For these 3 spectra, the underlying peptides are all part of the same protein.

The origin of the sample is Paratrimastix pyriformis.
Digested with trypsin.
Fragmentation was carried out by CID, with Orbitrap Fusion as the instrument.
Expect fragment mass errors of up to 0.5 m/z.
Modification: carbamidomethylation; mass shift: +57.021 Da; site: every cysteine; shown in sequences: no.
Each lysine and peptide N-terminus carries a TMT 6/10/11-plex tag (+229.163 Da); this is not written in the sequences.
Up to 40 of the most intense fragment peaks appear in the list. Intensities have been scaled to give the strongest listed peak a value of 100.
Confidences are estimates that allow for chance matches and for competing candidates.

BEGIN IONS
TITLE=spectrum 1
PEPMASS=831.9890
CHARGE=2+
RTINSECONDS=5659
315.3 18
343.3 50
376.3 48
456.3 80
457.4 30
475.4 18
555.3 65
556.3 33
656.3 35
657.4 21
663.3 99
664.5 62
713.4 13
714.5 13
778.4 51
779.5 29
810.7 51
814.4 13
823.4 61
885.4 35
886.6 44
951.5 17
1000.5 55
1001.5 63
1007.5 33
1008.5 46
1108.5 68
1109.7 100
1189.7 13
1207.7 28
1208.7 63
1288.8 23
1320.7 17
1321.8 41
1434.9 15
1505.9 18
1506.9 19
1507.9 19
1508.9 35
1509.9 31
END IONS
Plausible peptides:
#1 LLVTGGDDSTVK (confidence 0.99)
Peak assignments: 663.3 -> y4 | 456.3 -> b2 | 1108.5 -> y9 | 555.3 -> b3 | 1000.5 -> b8 | 778.4 -> y5 | 343.3 -> b1 | 376.3 -> y1 | 656.3 -> b4 | 885.4 -> b7 | 1007.5 -> y8 | 457.4 -> b2 M+1 | 779.5 -> y5 M+1 | 1207.7 -> y10 | 475.4 -> y2 | 315.3 -> a1 | 1320.7 -> y11 | 713.4 -> b5

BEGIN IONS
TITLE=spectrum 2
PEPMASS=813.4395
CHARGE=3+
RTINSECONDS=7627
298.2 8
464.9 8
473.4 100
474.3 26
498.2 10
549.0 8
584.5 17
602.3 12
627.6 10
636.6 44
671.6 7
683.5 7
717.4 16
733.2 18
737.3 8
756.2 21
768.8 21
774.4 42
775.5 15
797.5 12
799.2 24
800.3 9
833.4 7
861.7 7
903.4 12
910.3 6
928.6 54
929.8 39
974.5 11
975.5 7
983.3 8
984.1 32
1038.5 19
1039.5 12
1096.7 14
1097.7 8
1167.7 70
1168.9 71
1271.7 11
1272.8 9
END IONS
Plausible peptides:
#1 LGGILNMPAAPEAAEGDEPK (confidence 0.99)
Peak assignments: 473.4 -> y2 | 1167.7 -> b10 | 928.6 -> b7 | 636.6 -> y10 2+ | 774.4 -> y5 | 474.3 -> y2 M+1 | 768.8 -> b14 2+ | 756.2 -> y13 2+ | 733.2 -> b13 2+ | 584.5 -> b10 2+ | 717.4 -> y4 | 775.5 -> y5 M+1 | 1096.7 -> b9 | 903.4 -> y6 | 602.3 -> y3 | 797.5 -> b6 | 974.5 -> y7 | 1271.7 -> y10 | 627.6 -> y10-H2O 2+ | 1272.8 -> y10 M+1 | 549.0 -> b9 2+ | 1097.7 -> b9 M+1 | 983.3 -> b18 2+ or y17-NH3 2+ | 464.9 -> b7 2+ | 833.4 -> b15 2+ | 975.5 -> y7 M+1 | 683.5 -> b5 | 861.7 -> b16 2+

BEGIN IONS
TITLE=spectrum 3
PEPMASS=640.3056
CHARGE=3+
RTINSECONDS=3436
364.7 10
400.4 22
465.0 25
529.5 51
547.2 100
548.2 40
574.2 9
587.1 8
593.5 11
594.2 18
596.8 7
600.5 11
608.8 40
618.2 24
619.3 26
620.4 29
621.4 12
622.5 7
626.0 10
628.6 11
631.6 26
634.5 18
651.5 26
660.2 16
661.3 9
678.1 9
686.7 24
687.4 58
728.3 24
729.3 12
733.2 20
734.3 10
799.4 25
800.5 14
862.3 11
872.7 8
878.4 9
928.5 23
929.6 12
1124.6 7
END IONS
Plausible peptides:
#1 VAEAQAEEEDAPQM[+15.9949]R (confidence 0.99)
Peak assignments: 547.2 -> y4 | 529.5 -> b8 2+ | 548.2 -> y4 M+1 | 651.5 -> b10 2+ or y11-H2O 2+ | 465.0 -> b7 2+ | 799.4 -> b6 | 728.3 -> b5 | 618.2 -> y5 | 686.7 -> b11 2+ or y12-H2O 2+ | 928.5 -> b7 | 400.4 -> b2 or b6 2+ | 733.2 -> y6 | 634.5 -> p-H2O 3+ | 660.2 -> y11 2+ | 800.5 -> b6 M+1 | 929.6 -> b7 M+1 | 729.3 -> b5 M+1 | 862.3 -> y7 | 734.3 -> y6 M+1 | 587.1 -> y10-H2O 2+ | 872.7 -> b14 2+

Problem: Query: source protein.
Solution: Periodic tryptophan protein 1 (PAPYR_5150, A0ABQ8UIM8).

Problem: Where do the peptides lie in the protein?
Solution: VAEAQAEEEDAPQMR (34-48), LGGILNMPAAPEAAEGDEPK (204-223), LLVTGGDDSTVK (403-414).

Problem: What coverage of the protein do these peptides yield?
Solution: 47/497 residues (9%).